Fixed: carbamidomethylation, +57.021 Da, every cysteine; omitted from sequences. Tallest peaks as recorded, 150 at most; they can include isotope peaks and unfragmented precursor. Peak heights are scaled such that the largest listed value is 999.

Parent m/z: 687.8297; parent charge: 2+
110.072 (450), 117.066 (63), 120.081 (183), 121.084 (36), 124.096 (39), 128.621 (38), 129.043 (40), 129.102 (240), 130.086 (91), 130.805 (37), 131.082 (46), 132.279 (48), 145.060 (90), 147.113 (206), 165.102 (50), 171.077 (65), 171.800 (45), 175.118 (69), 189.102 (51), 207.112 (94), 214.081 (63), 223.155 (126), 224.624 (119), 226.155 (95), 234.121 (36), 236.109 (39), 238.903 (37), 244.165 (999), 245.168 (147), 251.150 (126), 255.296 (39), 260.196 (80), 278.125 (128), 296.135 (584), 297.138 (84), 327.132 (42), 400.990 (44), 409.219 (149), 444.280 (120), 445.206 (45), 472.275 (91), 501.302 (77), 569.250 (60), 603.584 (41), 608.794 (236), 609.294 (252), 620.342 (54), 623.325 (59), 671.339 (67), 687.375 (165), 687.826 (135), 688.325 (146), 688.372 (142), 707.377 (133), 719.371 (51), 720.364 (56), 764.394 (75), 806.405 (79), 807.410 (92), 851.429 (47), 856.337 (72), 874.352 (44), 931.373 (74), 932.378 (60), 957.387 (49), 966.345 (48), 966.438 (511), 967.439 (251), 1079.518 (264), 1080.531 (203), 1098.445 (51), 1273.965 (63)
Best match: SAHICSSMGPSIK
Confidence in the match: almost certain
PTMs: only the fixed ones
Chemical formula: C56H95N17O19S2
Mass error: +1.2 ppm
Intensity explained: 54%
Precursor neutral mass: 1373.645 Da
Order not shown by the fragments: S1-A2, S7-M8, P10-S11
Fragment annotation:
296.14,b3
966.44,y9
110.07,immonium H
1079.52,y10
609.29,y11(2+) iso1
967.44,y9 iso1
129.10,y1-H2O
608.79,y11(2+)
147.11,y1
409.22,b4
688.33,prec(2+) iso1
687.83,prec(2+)
278.13,b3-H2O
251.15,internal HI
223.16,internal HI-CO
444.28,y4
130.09,y1-NH3
297.14,b3 iso1
260.20,y2
806.41,y8
501.30,y5
931.37,b9
856.34,b8-H2O
569.25,b5
932.38,b9 iso1
719.37,y7
131.08,a2
874.35,b8

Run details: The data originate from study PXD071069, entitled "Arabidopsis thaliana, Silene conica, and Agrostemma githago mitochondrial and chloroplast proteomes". The study asks how loss of mitochondrial tRNA and ribosomal protein genes has reshaped the mitochondrial translation machinery, by comparing proteomes of purified mitochondria, purified chloroplasts and total leaf tissue across flowering plants with different mitochondrial gene content. Two biological replicates were taken per species and sample type. This subset holds the Arabidopsis thaliana purified chloroplast replicates. Proteins were cut into peptides with trypsin. The peptide ions were fragmented by HCD; the mass spectrometer was Q Exactive HF.